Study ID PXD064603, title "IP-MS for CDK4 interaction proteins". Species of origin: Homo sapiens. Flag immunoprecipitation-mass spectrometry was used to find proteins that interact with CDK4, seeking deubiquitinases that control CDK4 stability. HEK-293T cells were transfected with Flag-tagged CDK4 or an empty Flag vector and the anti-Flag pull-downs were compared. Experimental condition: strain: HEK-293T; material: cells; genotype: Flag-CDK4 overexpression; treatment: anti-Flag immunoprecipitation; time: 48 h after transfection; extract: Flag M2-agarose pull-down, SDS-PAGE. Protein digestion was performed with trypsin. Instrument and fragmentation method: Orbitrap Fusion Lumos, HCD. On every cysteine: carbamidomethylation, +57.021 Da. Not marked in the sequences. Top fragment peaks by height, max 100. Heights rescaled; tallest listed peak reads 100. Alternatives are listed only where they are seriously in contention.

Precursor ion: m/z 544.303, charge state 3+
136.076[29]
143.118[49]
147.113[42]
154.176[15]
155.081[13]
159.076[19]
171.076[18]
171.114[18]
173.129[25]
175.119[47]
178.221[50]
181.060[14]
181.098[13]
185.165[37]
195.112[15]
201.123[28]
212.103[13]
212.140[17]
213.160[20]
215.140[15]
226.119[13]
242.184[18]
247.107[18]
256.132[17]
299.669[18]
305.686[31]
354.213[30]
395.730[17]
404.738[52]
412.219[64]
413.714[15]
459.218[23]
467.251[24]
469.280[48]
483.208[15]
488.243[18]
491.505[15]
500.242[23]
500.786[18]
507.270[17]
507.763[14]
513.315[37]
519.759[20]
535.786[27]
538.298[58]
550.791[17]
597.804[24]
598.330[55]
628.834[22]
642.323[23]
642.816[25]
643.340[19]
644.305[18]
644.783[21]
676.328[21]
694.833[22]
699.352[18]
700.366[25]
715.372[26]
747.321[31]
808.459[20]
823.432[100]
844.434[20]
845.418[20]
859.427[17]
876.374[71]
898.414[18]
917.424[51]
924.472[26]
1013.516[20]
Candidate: RKVEPPTPQEPGPAK
Estimated confidence: firm
Source protein: Myosin phosphatase Rho-interacting protein (MPRIP, Q6WCQ1)
Protein's organism: Homo sapiens
Peak identities: 147.11 y1; 201.12 y2-NH3; 226.12 int GPA; 299.67 y6++; 305.69 b5++; 354.21 b6++; 395.73 b7-H2O++; 404.74 b7++; 412.22 y8++; 469.28 y5; 513.32 b4; 538.30 parent-H2O+++; 550.79 y11-H2O++; 598.33 y6; 808.46 b7; 823.43 y8; 924.47 y9